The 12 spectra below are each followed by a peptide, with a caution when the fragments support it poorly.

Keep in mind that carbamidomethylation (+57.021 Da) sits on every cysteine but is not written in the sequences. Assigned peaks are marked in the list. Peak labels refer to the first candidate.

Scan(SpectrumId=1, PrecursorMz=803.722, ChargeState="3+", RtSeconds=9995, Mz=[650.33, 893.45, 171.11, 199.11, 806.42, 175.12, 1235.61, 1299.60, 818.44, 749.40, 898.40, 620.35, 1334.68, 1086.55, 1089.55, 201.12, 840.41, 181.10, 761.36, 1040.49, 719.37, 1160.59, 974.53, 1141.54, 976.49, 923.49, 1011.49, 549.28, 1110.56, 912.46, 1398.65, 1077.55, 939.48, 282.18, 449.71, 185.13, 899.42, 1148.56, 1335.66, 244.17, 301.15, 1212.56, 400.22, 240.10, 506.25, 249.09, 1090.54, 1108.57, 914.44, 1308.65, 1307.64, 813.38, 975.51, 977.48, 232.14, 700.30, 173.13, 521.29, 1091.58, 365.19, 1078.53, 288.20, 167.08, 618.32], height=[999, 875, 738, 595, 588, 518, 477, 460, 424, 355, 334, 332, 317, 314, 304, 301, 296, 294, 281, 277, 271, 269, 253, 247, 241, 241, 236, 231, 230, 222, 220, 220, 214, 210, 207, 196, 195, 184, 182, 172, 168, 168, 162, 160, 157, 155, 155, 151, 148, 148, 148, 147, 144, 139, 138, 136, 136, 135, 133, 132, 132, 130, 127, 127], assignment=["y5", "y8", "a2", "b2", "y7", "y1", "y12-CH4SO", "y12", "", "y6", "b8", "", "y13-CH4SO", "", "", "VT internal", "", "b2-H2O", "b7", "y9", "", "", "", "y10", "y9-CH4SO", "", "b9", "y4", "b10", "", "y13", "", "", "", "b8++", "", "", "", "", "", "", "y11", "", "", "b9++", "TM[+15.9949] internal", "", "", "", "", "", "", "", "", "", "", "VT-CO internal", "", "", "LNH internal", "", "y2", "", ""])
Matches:
1. PTYGDLNHLVSATM[+15.9949]SGVTTCLR (99%)
Modifications: oxidation on M14
Theoretical neutral mass: 2408.1464 Da

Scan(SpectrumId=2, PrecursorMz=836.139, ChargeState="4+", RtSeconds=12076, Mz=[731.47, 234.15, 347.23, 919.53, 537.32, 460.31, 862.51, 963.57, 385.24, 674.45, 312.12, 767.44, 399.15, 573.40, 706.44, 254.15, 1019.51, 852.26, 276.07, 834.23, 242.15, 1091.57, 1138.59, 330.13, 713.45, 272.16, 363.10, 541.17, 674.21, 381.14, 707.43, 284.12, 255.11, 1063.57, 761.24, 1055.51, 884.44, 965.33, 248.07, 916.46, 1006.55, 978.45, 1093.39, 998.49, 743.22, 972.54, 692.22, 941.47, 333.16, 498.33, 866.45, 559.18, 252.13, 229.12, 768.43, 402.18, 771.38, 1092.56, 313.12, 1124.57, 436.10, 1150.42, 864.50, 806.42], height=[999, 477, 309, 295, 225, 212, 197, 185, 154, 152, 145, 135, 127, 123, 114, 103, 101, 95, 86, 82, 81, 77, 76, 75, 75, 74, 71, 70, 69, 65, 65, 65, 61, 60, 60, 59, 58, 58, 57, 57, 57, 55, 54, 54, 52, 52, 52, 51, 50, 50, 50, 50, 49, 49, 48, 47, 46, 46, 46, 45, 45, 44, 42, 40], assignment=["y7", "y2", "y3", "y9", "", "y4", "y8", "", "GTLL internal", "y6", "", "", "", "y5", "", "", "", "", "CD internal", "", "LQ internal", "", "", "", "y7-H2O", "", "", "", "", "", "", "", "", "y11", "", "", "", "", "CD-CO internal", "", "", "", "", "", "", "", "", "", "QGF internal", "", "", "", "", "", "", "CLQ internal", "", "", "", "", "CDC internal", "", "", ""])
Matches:
1. [+43.0058]-CENCDCLQGFQLTHSLGGGTGSGMGTLLISK (90%)
Modifications: carbamylation on the N-terminus
Theoretical neutral mass: 3340.4945 Da

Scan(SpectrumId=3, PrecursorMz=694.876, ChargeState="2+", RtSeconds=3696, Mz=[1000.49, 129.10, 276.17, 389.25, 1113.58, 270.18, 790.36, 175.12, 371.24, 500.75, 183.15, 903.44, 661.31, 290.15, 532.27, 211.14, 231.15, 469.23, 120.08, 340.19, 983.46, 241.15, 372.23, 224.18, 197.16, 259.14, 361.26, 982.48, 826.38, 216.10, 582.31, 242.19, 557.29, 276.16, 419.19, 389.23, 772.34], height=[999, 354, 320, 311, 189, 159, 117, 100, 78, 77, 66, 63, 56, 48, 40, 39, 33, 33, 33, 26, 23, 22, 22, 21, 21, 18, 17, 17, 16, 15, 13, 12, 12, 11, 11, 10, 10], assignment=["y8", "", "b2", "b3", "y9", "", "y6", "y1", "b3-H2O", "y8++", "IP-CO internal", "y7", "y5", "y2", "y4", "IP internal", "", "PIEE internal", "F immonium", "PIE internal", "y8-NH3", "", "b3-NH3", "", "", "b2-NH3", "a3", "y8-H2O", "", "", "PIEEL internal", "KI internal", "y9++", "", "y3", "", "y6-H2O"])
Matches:
1. FKIPIEELEDR (99%)
Modifications: none
Theoretical neutral mass: 1387.7347 Da

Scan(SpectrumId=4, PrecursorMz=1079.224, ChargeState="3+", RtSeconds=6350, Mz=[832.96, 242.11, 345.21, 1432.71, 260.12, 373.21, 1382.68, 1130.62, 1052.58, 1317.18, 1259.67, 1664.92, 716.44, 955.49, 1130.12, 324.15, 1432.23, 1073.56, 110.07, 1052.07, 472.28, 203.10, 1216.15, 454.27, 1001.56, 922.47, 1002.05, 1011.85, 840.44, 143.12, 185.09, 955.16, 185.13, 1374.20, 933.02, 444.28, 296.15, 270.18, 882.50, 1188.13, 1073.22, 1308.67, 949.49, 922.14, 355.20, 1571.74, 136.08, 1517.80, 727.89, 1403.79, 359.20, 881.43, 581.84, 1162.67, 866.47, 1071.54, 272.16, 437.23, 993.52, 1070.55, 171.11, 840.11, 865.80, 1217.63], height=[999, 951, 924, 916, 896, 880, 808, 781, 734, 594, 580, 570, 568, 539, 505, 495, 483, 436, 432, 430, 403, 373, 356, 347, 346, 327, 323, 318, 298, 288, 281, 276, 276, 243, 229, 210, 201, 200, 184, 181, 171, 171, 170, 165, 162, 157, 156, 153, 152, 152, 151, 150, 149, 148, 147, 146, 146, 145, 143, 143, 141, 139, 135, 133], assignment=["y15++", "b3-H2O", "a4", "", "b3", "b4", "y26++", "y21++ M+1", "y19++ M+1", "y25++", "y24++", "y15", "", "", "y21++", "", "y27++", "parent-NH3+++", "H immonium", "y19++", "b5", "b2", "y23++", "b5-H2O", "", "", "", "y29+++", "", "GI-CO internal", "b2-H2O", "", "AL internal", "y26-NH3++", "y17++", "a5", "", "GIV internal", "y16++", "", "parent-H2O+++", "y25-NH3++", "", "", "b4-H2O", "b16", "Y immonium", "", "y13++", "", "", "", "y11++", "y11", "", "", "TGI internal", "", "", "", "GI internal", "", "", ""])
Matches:
1. TTGIVMDSGDGVTHTVPIYEGNALPHATLRL (99%)
Modifications: none
Theoretical neutral mass: 3234.6343 Da

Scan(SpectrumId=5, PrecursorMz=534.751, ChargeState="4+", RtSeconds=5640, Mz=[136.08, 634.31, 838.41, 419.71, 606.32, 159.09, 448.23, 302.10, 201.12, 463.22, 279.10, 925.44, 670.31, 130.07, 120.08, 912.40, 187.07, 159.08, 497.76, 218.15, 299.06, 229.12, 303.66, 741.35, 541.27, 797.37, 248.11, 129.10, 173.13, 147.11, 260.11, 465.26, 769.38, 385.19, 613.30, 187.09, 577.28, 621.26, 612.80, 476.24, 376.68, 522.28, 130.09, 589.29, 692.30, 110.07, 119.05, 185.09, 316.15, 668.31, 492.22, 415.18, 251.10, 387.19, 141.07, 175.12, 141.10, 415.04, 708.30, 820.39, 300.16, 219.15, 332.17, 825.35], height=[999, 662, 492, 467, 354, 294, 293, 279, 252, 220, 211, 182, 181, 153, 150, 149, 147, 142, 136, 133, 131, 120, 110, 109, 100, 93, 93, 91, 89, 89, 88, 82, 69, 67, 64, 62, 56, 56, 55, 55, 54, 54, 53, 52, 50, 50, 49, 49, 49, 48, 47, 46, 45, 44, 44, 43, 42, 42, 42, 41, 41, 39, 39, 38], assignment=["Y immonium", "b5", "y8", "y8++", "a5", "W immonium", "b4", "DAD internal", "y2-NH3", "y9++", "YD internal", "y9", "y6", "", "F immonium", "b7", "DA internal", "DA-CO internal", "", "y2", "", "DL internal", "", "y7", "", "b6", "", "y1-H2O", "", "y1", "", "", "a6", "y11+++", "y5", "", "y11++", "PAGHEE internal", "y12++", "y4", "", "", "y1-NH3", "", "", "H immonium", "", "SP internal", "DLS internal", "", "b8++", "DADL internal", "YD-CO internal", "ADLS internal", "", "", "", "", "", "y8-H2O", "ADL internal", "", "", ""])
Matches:
1. RFSGWYDADLSPAGHEEAK (99%)
Modifications: none
Theoretical neutral mass: 2134.9708 Da

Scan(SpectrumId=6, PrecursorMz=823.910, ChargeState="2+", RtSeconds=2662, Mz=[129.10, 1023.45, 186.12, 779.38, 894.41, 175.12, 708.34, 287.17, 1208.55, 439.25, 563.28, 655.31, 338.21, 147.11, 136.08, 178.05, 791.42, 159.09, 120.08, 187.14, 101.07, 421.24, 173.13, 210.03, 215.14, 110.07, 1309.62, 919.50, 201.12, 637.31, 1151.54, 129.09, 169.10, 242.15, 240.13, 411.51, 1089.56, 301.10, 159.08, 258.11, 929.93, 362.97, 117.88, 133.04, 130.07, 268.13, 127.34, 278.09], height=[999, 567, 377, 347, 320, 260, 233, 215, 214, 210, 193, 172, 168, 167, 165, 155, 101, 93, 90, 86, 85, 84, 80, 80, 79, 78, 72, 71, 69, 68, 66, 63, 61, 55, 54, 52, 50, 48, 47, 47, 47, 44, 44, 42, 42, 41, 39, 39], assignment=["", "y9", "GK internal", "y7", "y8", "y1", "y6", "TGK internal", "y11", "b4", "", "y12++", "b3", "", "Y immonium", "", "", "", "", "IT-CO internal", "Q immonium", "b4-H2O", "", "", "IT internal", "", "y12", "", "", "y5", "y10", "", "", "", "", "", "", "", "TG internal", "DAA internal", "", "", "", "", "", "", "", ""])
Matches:
1. [-17.0265]-QLITGKEDAANNYAR (99%)
Modifications: cyclisation to pyroglutamate on the N-terminus
Theoretical neutral mass: 1645.8060 Da

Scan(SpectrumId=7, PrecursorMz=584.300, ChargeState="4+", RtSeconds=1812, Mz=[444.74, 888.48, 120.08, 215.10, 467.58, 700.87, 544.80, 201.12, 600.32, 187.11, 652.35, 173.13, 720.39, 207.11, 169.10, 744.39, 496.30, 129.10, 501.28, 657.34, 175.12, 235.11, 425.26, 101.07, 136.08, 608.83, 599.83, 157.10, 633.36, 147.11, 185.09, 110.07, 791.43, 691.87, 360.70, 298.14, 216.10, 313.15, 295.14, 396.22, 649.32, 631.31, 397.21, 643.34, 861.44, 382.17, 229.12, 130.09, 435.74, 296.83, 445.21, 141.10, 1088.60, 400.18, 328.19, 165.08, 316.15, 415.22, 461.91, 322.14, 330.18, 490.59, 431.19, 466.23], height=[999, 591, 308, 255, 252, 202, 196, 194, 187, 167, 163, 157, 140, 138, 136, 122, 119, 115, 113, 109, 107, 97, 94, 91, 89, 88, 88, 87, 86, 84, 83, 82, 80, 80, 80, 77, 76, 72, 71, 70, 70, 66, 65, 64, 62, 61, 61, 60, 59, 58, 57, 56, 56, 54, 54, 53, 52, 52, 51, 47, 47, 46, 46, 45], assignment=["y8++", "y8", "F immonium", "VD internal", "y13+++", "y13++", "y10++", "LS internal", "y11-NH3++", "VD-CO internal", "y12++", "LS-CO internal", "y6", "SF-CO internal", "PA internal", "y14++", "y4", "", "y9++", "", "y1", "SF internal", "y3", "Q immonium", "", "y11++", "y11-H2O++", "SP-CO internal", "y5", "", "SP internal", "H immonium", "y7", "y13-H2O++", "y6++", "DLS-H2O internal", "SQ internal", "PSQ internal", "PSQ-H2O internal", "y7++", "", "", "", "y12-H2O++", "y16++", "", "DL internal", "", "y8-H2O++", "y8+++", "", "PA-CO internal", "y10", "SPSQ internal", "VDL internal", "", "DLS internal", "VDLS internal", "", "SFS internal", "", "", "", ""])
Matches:
1. [+43.0058]-NKVDLSFSPSQSLPASHAHLR (90%)
Modifications: carbamylation on the N-terminus
Theoretical neutral mass: 2333.1876 Da

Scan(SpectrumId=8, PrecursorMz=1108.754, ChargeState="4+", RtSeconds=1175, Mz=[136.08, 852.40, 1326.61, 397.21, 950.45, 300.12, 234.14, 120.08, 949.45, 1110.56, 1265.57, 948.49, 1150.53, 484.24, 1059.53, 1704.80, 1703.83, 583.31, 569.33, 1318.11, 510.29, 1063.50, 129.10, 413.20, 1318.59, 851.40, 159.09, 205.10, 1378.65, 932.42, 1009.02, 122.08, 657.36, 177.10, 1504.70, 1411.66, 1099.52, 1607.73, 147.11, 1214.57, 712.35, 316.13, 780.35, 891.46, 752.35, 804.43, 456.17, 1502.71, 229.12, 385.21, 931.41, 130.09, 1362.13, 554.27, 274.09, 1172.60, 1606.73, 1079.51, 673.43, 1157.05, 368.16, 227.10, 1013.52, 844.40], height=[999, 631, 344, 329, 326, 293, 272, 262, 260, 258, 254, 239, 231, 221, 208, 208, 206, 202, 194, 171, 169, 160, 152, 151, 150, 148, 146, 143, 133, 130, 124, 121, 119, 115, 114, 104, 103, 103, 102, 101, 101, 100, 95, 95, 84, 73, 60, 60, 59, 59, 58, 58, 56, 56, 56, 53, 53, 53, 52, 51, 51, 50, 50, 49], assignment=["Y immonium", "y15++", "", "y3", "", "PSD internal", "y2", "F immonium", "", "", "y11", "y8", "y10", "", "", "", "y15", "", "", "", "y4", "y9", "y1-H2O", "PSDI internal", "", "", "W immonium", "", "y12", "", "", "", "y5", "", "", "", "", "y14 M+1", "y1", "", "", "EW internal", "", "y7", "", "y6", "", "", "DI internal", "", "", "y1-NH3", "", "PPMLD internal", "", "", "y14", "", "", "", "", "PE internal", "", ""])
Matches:
1. [+42.0106]-FYPSDISVEWESNGQPENNYKTTPPMLDSDGSFFLYSK (90%)
Modifications: acetylation on the N-terminus
Theoretical neutral mass: 4430.9842 Da

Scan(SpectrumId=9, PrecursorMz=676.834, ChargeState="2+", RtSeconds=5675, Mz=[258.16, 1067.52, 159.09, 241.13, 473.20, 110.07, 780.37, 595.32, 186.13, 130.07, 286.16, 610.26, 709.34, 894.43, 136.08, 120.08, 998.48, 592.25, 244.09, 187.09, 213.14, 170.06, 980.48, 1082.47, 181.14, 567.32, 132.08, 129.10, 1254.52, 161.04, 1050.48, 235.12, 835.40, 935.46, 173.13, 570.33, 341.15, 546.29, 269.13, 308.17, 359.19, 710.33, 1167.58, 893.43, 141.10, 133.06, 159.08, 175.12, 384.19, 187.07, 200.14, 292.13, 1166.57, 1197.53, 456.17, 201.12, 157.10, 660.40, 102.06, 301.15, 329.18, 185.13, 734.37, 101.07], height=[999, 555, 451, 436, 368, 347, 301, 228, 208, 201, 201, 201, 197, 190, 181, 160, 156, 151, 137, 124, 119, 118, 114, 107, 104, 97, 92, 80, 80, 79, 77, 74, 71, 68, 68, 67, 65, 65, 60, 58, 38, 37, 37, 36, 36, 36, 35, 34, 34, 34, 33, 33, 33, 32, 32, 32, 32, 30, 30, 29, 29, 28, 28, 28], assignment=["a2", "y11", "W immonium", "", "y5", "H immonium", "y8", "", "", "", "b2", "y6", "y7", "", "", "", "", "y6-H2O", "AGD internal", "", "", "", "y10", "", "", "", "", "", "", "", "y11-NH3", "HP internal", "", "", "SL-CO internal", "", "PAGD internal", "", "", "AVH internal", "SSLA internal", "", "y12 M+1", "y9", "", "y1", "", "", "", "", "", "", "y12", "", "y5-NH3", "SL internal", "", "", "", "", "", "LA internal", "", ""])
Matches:
1. WVSSLAVHPAGDN (99%)
Modifications: none
Theoretical neutral mass: 1351.6521 Da

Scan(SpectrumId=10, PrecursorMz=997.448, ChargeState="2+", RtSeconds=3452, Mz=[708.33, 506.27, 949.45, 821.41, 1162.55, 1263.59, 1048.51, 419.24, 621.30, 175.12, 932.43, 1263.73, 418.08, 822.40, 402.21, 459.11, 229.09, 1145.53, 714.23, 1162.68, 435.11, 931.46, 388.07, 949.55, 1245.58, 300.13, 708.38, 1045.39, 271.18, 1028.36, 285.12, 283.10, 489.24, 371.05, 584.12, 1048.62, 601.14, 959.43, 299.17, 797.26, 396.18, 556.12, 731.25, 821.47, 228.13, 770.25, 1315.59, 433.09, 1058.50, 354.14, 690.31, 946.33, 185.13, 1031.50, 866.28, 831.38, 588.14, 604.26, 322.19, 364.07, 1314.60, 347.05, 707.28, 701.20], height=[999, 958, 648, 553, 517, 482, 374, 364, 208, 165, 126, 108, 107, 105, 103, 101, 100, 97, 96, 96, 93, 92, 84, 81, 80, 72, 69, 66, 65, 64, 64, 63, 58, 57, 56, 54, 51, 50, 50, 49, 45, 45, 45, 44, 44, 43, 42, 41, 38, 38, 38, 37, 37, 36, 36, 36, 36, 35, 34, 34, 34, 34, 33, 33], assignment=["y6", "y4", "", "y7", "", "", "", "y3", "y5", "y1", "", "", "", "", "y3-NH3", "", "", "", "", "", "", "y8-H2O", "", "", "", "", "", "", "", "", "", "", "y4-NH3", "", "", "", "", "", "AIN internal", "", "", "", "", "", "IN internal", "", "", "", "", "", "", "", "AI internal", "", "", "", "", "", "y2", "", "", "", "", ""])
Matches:
1. [+43.0058]-N[+0.9840]GGAINCTNVQISDSPFR (70%)
2. [+43.0058]-NGGAIN[+0.9840]CTNVQISDSPFR (15%)

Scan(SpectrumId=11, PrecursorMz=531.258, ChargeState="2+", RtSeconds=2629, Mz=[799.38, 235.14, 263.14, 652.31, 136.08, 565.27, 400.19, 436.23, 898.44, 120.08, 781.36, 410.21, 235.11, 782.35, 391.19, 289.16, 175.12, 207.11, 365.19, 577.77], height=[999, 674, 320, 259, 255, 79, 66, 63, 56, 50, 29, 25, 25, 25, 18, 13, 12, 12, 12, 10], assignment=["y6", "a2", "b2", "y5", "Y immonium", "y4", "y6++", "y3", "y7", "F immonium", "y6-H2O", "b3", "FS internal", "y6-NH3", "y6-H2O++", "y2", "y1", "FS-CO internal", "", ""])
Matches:
1. YVFSEFNR (99%)
Modifications: none
Theoretical neutral mass: 1060.4978 Da

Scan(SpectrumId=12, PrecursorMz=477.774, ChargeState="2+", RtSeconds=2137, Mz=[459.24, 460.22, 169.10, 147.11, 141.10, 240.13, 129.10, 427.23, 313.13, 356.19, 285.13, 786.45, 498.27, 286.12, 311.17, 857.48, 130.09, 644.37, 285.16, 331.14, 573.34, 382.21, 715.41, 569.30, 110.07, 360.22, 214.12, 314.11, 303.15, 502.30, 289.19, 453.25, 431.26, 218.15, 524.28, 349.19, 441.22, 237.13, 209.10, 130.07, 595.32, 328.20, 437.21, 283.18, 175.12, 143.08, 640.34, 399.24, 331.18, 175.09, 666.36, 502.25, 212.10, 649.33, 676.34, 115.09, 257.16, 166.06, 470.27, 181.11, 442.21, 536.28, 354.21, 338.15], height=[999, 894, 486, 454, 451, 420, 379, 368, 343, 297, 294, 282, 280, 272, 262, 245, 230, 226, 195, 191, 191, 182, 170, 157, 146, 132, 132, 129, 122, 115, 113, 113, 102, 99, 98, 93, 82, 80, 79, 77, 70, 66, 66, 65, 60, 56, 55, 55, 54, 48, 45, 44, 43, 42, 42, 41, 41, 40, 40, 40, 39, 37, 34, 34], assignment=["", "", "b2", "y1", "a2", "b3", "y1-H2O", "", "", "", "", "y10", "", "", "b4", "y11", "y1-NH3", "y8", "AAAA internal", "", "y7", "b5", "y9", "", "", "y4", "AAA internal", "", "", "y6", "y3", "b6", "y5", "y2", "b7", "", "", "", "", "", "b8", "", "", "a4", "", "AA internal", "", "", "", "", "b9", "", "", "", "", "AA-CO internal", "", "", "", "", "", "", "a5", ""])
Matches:
1. PAAAAAAAAAAK (99%)
Modifications: none
Theoretical neutral mass: 953.5294 Da

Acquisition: The sample was obtained from Homo sapiens. Fragment ions were generated by HCD.